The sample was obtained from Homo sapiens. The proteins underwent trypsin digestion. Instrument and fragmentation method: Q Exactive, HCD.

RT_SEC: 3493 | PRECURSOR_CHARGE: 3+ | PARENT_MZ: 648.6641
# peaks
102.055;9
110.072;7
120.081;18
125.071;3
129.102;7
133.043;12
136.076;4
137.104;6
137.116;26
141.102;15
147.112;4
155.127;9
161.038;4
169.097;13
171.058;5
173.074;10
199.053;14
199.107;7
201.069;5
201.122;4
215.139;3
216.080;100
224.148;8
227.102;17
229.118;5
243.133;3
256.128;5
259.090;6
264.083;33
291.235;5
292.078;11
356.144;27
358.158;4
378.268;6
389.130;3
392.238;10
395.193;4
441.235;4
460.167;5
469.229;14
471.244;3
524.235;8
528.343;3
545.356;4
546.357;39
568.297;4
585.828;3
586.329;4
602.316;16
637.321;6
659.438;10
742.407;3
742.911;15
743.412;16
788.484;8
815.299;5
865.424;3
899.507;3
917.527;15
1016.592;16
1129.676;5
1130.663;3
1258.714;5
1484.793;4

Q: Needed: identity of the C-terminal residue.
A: Lysine, K.

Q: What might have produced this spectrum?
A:
1. C[+57.0215]MPAPEEIVEELPASK[+8.0142]K[+8.0142] | 99%

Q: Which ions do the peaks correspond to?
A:
- y1, 155.127
- y2, 291.235
- y3, 378.268
- y5, 546.357
- y6, 659.438
- y7, 788.484
- y8, 917.527
- y9, 1016.592
- y10, 1129.676
- y11, 1258.714
- y13(2+), 742.911
- b2, 292.078
- b3, 389.130
- b4, 460.167
- b7, 815.299
- y1-H2O, 137.116
- y5-H2O, 528.343
- y8-H2O, 899.507
- a1, 133.043
- a2, 264.083
- internal PAS, 256.128
- internal PEE, 356.144
- internal VEE, 358.158
- internal PASK[+8.0142], 392.238
- internal PAPE, 395.193
- internal PEEI, 469.229
- internal EEIV, 471.244
- internal PAPEE, 524.235
- internal PEEIV, 568.297
- internal PAPEEI, 637.321
- imm. E, 102.055
- y13(2+) iso1, 743.412

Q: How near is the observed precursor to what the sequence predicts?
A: Expected m/z 648.6644; deviation -0.5 ppm.

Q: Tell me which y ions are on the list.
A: y1, y2, y3, y5, y6, y7, y8, y9, y10, y11 and y13.

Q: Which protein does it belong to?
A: Proliferation marker protein Ki-67 (MKI67, P46013), residues 3014 to 3030.